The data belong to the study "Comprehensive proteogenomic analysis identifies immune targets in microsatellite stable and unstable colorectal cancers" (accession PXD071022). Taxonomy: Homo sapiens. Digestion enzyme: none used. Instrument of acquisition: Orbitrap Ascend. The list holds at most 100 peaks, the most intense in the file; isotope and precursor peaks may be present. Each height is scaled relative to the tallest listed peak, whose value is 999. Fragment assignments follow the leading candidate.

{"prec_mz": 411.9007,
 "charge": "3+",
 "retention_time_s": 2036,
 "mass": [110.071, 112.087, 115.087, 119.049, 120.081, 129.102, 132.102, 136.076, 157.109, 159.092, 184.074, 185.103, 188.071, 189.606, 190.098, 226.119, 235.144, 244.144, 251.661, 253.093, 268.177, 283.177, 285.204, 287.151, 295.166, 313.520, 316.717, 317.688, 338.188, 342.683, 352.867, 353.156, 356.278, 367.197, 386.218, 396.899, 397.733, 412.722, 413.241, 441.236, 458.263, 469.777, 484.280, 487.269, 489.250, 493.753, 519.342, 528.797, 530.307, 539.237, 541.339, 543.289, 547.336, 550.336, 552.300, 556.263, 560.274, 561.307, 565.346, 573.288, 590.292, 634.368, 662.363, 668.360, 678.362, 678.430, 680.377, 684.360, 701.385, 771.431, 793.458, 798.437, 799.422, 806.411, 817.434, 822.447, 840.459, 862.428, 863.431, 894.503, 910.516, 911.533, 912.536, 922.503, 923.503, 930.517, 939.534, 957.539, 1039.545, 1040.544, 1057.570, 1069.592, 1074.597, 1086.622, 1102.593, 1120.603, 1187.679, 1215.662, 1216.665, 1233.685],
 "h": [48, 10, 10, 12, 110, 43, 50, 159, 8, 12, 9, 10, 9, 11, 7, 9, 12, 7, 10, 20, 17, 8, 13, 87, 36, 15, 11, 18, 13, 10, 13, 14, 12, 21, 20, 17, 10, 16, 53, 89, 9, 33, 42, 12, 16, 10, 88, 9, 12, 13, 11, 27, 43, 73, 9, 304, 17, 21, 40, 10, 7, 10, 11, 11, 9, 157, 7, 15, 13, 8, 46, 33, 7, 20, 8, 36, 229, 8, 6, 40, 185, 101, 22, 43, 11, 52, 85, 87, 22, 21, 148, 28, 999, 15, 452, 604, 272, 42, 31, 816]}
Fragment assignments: 132.102 y1 +L, 295.166 y2 +Y, 550.336 y4 +RV, 678.430 y5 +K, 793.458 y6 +D, 930.517 y7 +H, 1086.622 y8 +R, 441.236 b3 +FRH, 556.263 b4 +D, 684.360 b5 +K, 342.683 b5²⁺, 840.459 b6 +R, 939.534 b7 +V, 1102.593 b8 +Y, 1069.592 y8-NH3, 287.151 b2-NH3, 539.237 b4-NH3, 822.447 b6-H2O, 922.503 b7-NH3, 543.289 b8-NH3²⁺, 911.533 a7, 1074.597 a8, 1233.685 precursor, 547.336 internal KRVY, 110.071 imm(H), 112.087 imm(R-NH3), 120.081 imm(F), 136.076 imm(Y), 912.536 a7 iso1, 923.503 b7-NH3 iso1
Leading candidate: FRHDKRVYL (prob. 0.99)
Mods: none
Chemical formula: C57H88N18O13
Mass error: +2.0 ppm
Matched intensity: 63%
Backbone bonds with an ion: 8 of 8
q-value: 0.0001
Protein match: Pre-mRNA-processing-splicing factor 8 (PRPF8, Q6P2Q9)
Protein positions: 81-89
Organism: Homo sapiens
Observed mass: 1232.680 Da
Order taken from the database: none